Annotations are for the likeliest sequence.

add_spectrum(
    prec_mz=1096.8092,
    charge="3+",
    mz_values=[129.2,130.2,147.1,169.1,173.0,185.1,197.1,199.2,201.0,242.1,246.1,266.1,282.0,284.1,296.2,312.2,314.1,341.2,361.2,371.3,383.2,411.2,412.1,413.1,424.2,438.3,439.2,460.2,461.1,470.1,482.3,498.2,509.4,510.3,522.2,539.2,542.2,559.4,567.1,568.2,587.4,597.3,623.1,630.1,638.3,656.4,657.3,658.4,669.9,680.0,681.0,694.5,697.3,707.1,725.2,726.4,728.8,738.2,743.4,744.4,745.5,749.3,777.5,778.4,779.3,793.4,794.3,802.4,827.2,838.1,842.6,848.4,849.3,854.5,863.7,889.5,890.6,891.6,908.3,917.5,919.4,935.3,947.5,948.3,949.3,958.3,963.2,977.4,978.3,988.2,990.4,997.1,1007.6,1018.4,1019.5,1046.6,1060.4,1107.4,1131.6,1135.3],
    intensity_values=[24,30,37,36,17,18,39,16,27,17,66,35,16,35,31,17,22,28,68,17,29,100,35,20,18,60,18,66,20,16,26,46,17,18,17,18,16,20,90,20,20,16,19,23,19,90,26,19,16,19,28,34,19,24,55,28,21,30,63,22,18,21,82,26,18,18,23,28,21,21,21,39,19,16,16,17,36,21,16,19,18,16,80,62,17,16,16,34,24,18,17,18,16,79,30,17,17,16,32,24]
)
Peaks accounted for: 147.1 (y1); 246.1 (y2); 361.2 (y3); 424.2 (b5); 460.2 (y4); 461.1 (y4 isotope); 559.4 (y5); 656.4 (y6); 657.3 (y6 isotope); 697.3 (a8); 725.2 (b8); 743.4 (y7); 744.4 (y7 isotope); 794.3 (a9); 890.6 (y8); 891.6 (y8 isotope); 935.3 (b10); 947.5 (y9); 948.3 (y9 isotope); 1018.4 (y10); 1019.5 (y10 isotope); 1131.6 (y11)
Top hit: SAPPAGDEPLAETES[+79.9663]ES[+79.9663]EAELAGFSPVVDVK
Posterior probability: 0.50
Runners-up: SAPPAGDEPLAET[+79.9663]ESES[+79.9663]EAELAGFSPVVDVK (confidence 0.25); SAPPAGDEPLAET[+79.9663]ES[+79.9663]ESEAELAGFSPVVDVK (confidence 0.20)
Protein match: Reticulophagy regulator 2 (Retreg2, Q6NS82)
Measured neutral mass: 3287.406 Da

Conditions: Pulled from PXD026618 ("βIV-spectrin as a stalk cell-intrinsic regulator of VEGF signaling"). The sample comes from Mus musculus. The sample: material: endothelial cells; extract: phosphopeptide enrichment, TiO2. Mass spectrometer used: Orbitrap Fusion Lumos. Expect fragment mass errors of up to 0.5 m/z.